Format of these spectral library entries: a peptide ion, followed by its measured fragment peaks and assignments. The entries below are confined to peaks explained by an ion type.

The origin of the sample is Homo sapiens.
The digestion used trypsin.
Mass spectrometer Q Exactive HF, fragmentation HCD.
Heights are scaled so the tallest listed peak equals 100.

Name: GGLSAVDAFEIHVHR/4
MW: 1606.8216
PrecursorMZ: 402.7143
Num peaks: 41
120.081 100 imm. F
131.081 9 SA-28 internal
141.066 6 SA-18 internal
143.118 12 GL-28 internal
159.076 26 SA internal
171.113 8 GL internal
175.119 59 y1
183.113 5 LS-18 internal
187.072 9 DA internal
191.117 14 AF-28 internal
201.124 6 LS internal
219.112 9 AF internal
228.133 8 b3
240.135 6 GLS-18 internal
249.123 11 FE-28 internal
258.146 6 GLS internal
274.656 28 y4^2
277.118 21 FE internal
297.155 12 b4-18
312.178 36 y2
315.165 8 b4
331.198 21 y5^2
334.139 11 DAF internal
348.158 6 AFE internal
358.209 16 a5
362.184 6 EIH-18 internal
368.192 18 b5-18
380.196 6 EIH internal
386.203 24 b5
386.713 22 y6-18^2
395.719 17 y6^2
411.246 41 y3
463.184 11 DAFE internal
469.254 46 y7^2
504.774 20 y8^2
548.305 71 y4
553.280 8 y9-18^2
562.287 25 y9^2
661.389 38 y5
790.433 25 y6
937.505 6 y7
Estimated probability: 99%